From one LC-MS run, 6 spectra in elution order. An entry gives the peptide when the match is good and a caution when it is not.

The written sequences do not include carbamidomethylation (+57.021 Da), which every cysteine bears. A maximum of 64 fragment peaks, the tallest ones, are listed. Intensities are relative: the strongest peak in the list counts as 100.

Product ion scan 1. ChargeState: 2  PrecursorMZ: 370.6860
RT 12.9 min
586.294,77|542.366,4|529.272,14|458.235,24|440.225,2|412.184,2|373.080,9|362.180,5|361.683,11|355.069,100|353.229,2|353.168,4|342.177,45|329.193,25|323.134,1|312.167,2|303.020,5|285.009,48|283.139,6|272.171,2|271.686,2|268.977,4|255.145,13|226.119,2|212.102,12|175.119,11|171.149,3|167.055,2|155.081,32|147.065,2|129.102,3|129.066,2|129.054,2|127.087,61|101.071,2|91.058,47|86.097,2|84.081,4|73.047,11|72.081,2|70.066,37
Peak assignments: 70.066: imm P; 101.071: int GA-CO; 127.087: a2+; 129.066: int GA; 155.081: b2+; 175.119: y1+; 212.102: b3+; 226.119: int PGA; 255.145: y2-NH3+; 272.171: y2+; 283.139: b4+; 312.167: y3-NH3+; 329.193: y3+; 342.177: y7++; 361.683: p-H2O++; 412.184: b5+; 440.225: y4-H2O+; 458.235: y4+; 529.272: y5+; 586.294: y6+
Candidate: GPGAEGPR (prob. 99%)
Chemical formula: C30H49N11O11
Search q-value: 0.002
Organism: Homo sapiens

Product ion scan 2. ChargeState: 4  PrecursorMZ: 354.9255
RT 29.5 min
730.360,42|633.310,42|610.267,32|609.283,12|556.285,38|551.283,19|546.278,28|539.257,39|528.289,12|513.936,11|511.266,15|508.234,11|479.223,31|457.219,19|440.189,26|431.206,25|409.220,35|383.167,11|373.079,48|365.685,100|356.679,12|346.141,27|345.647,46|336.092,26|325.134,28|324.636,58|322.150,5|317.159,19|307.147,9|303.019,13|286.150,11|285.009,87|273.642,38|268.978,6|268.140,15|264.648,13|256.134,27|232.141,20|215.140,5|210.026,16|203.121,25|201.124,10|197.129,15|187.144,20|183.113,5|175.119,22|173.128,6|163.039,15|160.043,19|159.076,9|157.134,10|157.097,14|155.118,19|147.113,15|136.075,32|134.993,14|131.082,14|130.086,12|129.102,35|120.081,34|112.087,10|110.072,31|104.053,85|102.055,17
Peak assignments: 104.053: imm M; 110.072: imm H; 112.087: imm R-NH3; 120.081: imm F; 129.102: int GV-CO; 157.097: int GV; 175.119: y1+; 268.140: b2-NH3+; 273.642: y4++; 317.159: y5++; 322.150: int PSH; 356.679: y6-H2O++; 365.685: y6++; 383.167: b3-NH3+; 409.220: y3+; 431.206: y7++; 440.189: b4-NH3+; 457.219: b4+; 528.289: a5+; 539.257: b5-NH3+; 546.278: y4+; 556.285: b5+; 633.310: y5+; 730.360: y6+
Candidate: QRN(deam)GVMPSHFSR (prob. 80%); alternatively Q(deam)RNGVMPSHFSR (prob. 5%)
The fragments leave the site open.
Organism: Homo sapiens

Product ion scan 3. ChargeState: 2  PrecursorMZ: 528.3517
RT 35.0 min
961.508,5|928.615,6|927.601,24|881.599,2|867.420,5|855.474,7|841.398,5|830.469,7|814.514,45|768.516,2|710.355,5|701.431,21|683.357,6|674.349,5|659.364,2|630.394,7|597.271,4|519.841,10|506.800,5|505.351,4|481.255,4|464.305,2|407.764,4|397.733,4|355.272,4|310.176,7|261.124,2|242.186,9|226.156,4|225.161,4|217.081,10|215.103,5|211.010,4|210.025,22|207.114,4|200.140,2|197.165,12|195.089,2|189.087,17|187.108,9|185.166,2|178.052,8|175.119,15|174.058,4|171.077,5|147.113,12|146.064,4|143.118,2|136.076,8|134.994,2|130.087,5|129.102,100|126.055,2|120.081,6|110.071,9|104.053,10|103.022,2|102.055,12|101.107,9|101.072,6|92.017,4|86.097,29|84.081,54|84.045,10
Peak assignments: 84.081: imm K-NH3; 86.097: imm L/I; 101.107: a1+; 175.119: y1+; 225.161: b2-NH3+; 242.186: b2+; 355.272: b3+; 407.764: y7++; 464.305: y8++; 519.841: p-NH3++; 630.394: y5+; 701.431: y6+; 814.514: y7+; 927.601: y8+
Candidate: KLLAS(fo)LVKR (prob. 70%); alternatively KLLASLVK(fo)R (prob. 15%)
The fragments leave the site open.
Organism: Homo sapiens

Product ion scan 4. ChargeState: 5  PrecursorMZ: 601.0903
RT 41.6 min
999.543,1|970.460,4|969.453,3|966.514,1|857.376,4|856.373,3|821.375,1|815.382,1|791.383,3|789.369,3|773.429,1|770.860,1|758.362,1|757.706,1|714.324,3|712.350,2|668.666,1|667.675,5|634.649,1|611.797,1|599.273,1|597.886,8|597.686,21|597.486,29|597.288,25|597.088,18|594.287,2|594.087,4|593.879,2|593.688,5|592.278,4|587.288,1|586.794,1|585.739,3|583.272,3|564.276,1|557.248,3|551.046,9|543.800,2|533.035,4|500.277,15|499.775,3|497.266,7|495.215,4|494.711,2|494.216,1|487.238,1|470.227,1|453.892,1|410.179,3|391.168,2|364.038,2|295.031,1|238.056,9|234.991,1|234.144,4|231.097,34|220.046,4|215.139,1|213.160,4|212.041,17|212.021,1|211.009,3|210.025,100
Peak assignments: 391.168: y6++; 410.179: b4+; 487.238: b13+++; 557.248: b5+; 585.739: y9++; 597.088: p-H2O^5; 597.288: p-NH3^5; 597.486: p-NH3^5 iso1; 597.686: p-NH3^5 iso2; 597.886: p-NH3^5 iso3; 714.324: y11++; 757.706: y18+++; 770.860: y12++; 791.383: y19+++; 821.375: y13++
Candidate: HGSQFATHEIIHTIEKPYECKECGK picked at isotope +2 (prob. 70%)

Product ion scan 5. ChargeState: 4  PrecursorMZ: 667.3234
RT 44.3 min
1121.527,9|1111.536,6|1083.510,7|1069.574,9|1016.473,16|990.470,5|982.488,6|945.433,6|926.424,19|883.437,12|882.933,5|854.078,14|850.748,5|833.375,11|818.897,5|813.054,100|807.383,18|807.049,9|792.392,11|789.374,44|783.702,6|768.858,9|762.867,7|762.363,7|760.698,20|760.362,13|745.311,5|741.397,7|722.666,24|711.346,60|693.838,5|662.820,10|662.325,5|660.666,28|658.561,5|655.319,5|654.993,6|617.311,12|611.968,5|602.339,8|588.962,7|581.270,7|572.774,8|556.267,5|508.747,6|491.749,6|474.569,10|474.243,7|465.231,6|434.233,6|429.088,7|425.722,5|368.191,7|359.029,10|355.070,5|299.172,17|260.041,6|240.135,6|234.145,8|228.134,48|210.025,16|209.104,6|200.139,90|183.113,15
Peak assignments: 200.139: a2+; 228.134: b2+; 299.172: b3+; 368.191: b4-H2O+; 425.722: y7-NH3++; 434.233: y7++; 474.243: y4+; 474.569: y12+++; 491.749: y8++; 556.267: y9++; 602.339: y5+; 662.325: p-H2O++++; 662.820: y11++; 711.346: y12++; 722.666: y18+++; 760.362: y19+++; 760.698: y19+++ iso1; 768.858: y13++; 789.374: y20+++; 813.054: y21+++; 833.375: y14++; 850.748: y22+++; 926.424: y15++; 982.488: y8+; 990.470: y16++; 1083.510: y18++; 1111.536: y9+
Candidate: NLASIGEKWEDPNVEDQHKNQGR picked at isotope +2 (prob. 99%)
Chemical formula: C112H174N36O40
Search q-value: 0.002
Organism: Homo sapiens

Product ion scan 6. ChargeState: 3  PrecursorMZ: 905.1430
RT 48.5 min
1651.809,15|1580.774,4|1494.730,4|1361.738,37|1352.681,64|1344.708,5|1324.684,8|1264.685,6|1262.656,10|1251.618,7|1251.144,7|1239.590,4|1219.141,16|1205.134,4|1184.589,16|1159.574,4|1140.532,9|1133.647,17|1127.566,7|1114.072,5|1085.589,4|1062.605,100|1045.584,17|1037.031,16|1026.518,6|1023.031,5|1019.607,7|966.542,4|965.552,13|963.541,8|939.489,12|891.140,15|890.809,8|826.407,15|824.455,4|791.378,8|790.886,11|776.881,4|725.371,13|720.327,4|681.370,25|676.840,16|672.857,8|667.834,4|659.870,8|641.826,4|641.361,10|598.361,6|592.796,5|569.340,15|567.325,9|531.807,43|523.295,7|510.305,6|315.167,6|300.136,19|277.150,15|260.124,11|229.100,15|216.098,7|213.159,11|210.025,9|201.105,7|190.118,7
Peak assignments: 213.159: b2+; 510.305: y10++; 569.340: b5+; 598.361: y6+; 659.870: y13++; 1019.607: y10+; 1023.031: b20++; 1251.144: y25++
Candidate: IVAERP(ox)GTNS(fo)TGPAPMAPPRAPGPLSK (prob. 15%); alternatively IVAERPGTNS(fo)TGPAPM(ox)APPRAPGPLSK (prob. 10%); alternatively IVAERPGTNST(fo)GPAPM(ox)APPRAPGPLSK (prob. 10%)
The fragments leave the site open.

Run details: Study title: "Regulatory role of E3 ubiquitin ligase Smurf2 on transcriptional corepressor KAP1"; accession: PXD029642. The sample under study is from Homo sapiens. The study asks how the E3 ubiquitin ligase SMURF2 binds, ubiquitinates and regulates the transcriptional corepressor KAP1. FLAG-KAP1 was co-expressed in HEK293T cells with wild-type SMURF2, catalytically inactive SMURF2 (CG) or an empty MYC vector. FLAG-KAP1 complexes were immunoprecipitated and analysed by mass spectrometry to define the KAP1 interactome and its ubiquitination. Digest: trypsin. The fragmentation method was HCD, and the measurements were made on Q Exactive.